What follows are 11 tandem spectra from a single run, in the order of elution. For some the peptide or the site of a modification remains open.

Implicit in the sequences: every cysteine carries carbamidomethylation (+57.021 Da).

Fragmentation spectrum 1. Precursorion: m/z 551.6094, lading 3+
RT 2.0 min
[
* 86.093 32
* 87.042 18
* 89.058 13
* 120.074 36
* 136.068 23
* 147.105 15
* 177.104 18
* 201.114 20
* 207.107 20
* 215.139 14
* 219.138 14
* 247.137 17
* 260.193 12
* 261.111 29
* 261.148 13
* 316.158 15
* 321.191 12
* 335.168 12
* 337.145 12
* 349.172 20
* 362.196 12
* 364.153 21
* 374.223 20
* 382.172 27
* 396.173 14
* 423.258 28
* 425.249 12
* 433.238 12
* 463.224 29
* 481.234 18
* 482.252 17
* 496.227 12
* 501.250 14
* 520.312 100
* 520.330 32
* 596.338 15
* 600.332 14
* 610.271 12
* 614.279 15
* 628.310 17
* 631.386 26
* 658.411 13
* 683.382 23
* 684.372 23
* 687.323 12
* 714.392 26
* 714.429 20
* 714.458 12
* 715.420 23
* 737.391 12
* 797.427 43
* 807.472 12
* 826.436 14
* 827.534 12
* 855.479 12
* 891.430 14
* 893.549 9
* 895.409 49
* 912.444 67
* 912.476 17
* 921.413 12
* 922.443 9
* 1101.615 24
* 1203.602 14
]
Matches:
1) VFSFFIDNYPYLK 99%
Assignments:
| m/z | ion |
|---|---|
| 260.193 | y2 |
| 423.258 | y3 |
| 520.312 | y4 |
| 683.382 | y5 |
| 797.427 | y6 |
| 912.444 | y7 |
| 628.310 | b5 |
| 895.409 | y7-NH3 |
| 382.172 | int. FSF |

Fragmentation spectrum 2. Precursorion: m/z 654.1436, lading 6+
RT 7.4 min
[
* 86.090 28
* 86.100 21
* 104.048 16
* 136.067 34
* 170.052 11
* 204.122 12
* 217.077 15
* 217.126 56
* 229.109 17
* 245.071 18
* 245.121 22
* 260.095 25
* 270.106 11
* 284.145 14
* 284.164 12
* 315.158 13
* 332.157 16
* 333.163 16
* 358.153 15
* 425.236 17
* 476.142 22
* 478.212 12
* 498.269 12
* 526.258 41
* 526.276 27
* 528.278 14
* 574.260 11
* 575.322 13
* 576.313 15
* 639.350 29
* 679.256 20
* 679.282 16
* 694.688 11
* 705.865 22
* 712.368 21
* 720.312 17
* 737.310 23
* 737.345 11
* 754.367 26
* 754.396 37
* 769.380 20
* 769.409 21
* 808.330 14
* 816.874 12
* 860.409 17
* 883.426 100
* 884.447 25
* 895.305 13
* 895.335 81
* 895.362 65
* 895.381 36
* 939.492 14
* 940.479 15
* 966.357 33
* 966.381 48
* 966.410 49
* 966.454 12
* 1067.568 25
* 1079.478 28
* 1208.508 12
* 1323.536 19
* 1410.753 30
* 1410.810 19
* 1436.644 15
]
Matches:
1) MQVSQYLYQNAQSIWGDCISHPFVQGIGHGTLER 60%
Assignments:
| m/z | ion |
|---|---|
| 575.322 | y5 |
| 712.368 | y6 |
| 769.409 | y7 |
| 939.492 | y9 |
| 1067.568 | y10 |
| 1410.753 | y13 |
| 705.865 | y13²⁺ |
| 574.260 | b5 |
| 720.312 | b6-NH3 |
| 1436.644 | b12-H2O |

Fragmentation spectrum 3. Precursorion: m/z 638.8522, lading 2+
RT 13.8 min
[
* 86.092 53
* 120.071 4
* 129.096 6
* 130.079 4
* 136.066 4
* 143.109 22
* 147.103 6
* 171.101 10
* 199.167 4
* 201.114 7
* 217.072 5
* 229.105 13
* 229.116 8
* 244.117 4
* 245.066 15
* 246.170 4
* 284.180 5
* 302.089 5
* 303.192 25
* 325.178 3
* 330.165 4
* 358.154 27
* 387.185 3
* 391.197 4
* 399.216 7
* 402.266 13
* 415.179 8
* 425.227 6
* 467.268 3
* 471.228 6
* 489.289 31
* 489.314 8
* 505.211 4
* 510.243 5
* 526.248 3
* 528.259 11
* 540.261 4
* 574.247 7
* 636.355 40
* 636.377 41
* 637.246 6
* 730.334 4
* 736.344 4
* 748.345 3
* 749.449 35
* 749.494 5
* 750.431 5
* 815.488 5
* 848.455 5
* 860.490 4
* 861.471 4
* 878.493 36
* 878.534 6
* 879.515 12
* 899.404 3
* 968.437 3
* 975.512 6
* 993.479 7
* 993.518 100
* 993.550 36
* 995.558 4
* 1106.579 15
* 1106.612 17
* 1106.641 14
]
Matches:
1) GLIDEIFSVGVK 99%
Assignments:
| m/z | ion |
|---|---|
| 402.266 | y4 |
| 636.377 | y6 |
| 749.449 | y7 |
| 878.493 | y8 |
| 993.518 | y9 |
| 1106.612 | y10 |
| 399.216 | b4 |
| 528.259 | b5 |
| 860.490 | y8-H2O |
| 861.471 | y8-NH3 |
| 975.512 | y9-H2O |
| 510.243 | b5-H2O |
| 391.197 | int. FSVG |

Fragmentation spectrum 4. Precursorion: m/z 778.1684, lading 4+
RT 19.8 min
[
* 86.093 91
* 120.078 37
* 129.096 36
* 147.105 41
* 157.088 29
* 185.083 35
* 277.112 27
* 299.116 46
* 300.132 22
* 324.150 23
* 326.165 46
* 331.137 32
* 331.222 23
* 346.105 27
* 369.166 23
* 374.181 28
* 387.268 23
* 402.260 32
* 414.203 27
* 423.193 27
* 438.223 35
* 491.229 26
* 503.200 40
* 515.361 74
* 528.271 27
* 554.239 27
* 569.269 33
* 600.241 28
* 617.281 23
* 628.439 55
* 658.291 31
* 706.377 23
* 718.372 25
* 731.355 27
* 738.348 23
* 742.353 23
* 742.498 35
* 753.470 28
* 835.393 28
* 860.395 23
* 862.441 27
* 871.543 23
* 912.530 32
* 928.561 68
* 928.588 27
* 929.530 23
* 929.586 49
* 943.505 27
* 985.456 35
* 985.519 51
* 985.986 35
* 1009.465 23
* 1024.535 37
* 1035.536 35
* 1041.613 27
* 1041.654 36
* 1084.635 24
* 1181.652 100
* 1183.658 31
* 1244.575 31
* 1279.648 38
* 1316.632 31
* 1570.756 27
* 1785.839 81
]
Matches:
1) SPLDNKPFEEYLHSQIAVIGENILVRK 90%
Assignments:
| m/z | ion |
|---|---|
| 515.361 | y4 |
| 628.439 | y5 |
| 742.498 | y6 |
| 871.543 | y7 |
| 928.561 | y8 |
| 1041.654 | y9 |
| 1570.756 | b13 |
| 1785.839 | b15 |
| 120.078 | immonium F |

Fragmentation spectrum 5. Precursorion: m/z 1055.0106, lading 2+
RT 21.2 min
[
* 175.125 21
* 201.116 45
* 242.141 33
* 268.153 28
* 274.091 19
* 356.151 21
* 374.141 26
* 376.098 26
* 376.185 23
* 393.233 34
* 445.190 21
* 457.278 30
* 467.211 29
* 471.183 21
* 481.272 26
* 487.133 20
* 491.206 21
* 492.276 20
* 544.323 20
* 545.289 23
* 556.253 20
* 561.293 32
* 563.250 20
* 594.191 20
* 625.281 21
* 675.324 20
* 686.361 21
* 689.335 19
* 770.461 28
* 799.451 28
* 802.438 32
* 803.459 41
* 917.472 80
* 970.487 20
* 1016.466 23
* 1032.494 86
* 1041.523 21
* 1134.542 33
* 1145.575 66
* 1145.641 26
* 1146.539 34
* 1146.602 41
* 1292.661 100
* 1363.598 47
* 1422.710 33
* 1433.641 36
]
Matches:
1) LSLQMDEFLDDLQLSGER 90%
Assignments:
| m/z | ion |
|---|---|
| 561.293 | y5 |
| 802.438 | y7 |
| 917.472 | y8 |
| 1032.494 | y9 |
| 1145.575 | y10 |
| 1292.661 | y11 |
| 376.185 | int. FLD |

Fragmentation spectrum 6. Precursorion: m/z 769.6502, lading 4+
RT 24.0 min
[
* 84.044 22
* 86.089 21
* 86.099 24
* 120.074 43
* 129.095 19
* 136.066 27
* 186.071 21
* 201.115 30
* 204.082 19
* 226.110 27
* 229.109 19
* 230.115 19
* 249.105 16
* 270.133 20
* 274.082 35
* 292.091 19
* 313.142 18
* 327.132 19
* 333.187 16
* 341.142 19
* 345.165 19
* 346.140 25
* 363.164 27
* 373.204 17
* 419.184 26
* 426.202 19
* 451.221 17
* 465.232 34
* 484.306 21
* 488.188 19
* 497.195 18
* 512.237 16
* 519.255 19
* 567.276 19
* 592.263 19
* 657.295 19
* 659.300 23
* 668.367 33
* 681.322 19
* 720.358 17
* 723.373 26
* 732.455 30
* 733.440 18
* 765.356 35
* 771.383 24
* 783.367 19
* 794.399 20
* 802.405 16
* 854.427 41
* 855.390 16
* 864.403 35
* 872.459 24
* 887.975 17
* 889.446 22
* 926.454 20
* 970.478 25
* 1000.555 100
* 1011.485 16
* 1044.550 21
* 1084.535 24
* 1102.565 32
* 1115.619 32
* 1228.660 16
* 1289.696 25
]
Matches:
1) QPHPQSLTVGGVTSVMDILDPTRLAEWK 90%
Assignments:
| m/z | ion |
|---|---|
| 333.187 | y2 |
| 1000.555 | y8 |
| 1228.660 | y10 |
| 794.399 | y13²⁺ |
| 1044.550 | y19²⁺ |
| 889.446 | b8 |
| 1102.565 | b11 |
| 345.165 | b3-H2O |
| 657.295 | b6-H2O |
| 771.383 | b7-NH3 |
| 1084.535 | b11-H2O |
| 346.140 | int. VMD |
| 668.367 | int. PTRLAE |
| 84.044 | immonium E-H2O |
| 86.099 | immonium L/I |

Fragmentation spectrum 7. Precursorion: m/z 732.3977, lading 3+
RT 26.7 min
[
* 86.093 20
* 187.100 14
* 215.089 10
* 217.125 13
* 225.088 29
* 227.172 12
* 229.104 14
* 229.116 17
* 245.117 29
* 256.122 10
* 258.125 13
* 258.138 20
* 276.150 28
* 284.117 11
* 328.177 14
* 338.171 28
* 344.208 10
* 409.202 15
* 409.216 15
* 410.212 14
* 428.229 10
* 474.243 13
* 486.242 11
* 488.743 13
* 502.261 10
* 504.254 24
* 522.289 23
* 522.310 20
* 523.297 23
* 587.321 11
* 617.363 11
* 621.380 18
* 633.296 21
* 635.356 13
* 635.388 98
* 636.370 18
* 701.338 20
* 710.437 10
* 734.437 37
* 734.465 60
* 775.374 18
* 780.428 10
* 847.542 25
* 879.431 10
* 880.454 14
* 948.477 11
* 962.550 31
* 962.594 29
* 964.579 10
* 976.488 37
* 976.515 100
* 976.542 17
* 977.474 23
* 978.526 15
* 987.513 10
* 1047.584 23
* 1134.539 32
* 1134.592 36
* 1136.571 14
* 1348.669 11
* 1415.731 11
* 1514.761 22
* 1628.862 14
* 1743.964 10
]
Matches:
1) SHIALLVLDVSAPFVELDEK 90%
Assignments:
| m/z | ion |
|---|---|
| 276.150 | y2 |
| 504.254 | y4 |
| 633.296 | y5 |
| 879.431 | y7 |
| 976.488 | y8 |
| 488.743 | y8²⁺ |
| 1134.539 | y10 |
| 1348.669 | y12 |
| 409.216 | b4 |
| 522.310 | b5 |
| 635.388 | b6 |
| 734.465 | b7 |
| 847.542 | b8 |
| 962.550 | b9 |
| 258.138 | y2-H2O |
| 617.363 | b6-H2O |
| 86.093 | immonium L/I |

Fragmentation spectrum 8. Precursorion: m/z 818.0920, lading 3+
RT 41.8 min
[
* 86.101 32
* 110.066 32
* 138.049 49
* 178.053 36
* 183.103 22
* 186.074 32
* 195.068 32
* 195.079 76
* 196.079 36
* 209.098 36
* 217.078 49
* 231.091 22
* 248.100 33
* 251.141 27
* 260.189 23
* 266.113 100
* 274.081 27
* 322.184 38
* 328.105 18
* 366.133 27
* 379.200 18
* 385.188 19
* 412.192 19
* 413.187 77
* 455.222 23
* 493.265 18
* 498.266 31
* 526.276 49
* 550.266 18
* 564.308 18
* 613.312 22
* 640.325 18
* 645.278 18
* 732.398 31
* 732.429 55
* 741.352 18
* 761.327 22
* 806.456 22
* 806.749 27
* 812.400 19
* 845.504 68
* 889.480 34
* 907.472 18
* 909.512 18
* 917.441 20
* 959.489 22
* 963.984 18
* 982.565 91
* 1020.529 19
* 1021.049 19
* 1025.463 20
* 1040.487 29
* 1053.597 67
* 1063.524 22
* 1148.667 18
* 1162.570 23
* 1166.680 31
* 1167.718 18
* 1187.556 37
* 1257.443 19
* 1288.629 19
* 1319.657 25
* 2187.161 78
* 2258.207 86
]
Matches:
1) GHAFLSQTDTEVIAHLLEETLK 90%
Assignments:
| m/z | ion |
|---|---|
| 845.504 | y7 |
| 982.565 | y8 |
| 1053.597 | y9 |
| 1166.680 | y10 |
| 1020.529 | y18²⁺ |
| 2187.161 | y19 |
| 2258.207 | y20 |
| 413.187 | b4 |
| 526.276 | b5 |
| 613.312 | b6 |
| 1187.556 | b11 |
| 1148.667 | y10-H2O |
| 1040.487 | b10-H2O |

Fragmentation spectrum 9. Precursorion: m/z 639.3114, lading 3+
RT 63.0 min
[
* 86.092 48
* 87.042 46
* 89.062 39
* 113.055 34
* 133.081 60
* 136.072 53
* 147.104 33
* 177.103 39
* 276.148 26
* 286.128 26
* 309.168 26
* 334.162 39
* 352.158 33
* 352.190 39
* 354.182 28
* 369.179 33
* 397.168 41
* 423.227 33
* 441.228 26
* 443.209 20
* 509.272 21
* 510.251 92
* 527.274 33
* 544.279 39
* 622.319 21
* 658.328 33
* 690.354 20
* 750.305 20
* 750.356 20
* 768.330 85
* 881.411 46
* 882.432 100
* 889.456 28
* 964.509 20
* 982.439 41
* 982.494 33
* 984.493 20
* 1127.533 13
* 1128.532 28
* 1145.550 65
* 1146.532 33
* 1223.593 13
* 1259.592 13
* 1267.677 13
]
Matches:
1) QDGLLMIYTLEESFEK 90%
Assignments:
| m/z | ion |
|---|---|
| 276.148 | y2 |
| 423.227 | y3 |
| 510.251 | y4 |
| 768.330 | y6 |
| 881.411 | y7 |
| 1145.550 | y9 |
| 527.274 | b5 |
| 658.328 | b6 |
| 1127.533 | y9-H2O |
| 1128.532 | y9-NH3 |
| 397.168 | b4-NH3 |
| 509.272 | b5-H2O |
| 136.072 | immonium Y |

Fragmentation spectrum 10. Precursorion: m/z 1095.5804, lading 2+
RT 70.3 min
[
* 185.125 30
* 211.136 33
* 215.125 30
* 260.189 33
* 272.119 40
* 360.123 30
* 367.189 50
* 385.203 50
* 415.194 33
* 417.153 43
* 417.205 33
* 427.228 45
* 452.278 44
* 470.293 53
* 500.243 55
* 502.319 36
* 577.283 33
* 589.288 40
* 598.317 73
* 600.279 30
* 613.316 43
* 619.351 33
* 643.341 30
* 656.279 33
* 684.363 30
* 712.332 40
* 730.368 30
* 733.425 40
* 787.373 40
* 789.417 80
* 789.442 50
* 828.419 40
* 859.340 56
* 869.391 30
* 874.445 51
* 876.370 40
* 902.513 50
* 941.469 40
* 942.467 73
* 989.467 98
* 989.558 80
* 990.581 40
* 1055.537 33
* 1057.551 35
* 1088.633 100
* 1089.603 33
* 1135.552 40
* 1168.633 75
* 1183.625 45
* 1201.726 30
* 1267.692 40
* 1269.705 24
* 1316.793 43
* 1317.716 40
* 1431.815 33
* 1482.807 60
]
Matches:
1) LPSSIDFNDLVSIGTEELIK 90%
Assignments:
| m/z | ion |
|---|---|
| 502.319 | y4 |
| 789.442 | y7 |
| 902.513 | y8 |
| 989.558 | y9 |
| 1088.633 | y10 |
| 1201.726 | y11 |
| 789.417 | y14²⁺ |
| 385.203 | b4 |
| 613.316 | b6 |
| 874.445 | b8 |
| 989.467 | b9 |
| 1183.625 | b11-H2O |

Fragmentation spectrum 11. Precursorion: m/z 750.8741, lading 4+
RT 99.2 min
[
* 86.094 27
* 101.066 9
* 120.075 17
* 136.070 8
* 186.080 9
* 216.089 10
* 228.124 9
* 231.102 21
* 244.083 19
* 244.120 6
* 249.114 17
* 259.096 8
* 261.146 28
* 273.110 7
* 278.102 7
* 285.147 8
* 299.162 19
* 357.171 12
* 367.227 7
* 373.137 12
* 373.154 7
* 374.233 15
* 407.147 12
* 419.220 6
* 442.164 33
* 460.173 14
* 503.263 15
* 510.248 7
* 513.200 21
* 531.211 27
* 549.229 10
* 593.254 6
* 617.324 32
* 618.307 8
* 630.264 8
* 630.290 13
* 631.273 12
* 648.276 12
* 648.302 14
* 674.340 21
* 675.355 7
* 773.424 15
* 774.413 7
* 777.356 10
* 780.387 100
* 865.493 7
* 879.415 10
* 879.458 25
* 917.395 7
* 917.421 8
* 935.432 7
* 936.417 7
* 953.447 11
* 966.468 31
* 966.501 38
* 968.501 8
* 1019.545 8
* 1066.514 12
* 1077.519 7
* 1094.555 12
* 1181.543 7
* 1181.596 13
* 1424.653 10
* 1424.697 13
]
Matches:
1) EFNSAVFTGLVQGIIDQSQSVYNELNK 90%
Assignments:
| m/z | ion |
|---|---|
| 374.233 | y3 |
| 617.324 | y5 |
| 780.387 | y6 |
| 879.458 | y7 |
| 966.501 | y8 |
| 1094.555 | y9 |
| 1181.596 | y10 |
| 1424.653 | y12 |
| 549.229 | b5 |
| 648.302 | b6 |
| 953.447 | b9 |
| 1066.514 | b10 |
| 1077.519 | y9-NH3 |
| 373.154 | b3-H2O |
| 531.211 | b5-H2O |
| 630.290 | b6-H2O |
| 631.273 | b6-NH3 |
| 777.356 | b7-H2O |
| 935.432 | b9-H2O |
| 936.417 | b9-NH3 |
| 86.094 | immonium L/I |

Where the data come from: The sample: organism: Helicobacter pylori. Digestion enzyme: trypsin.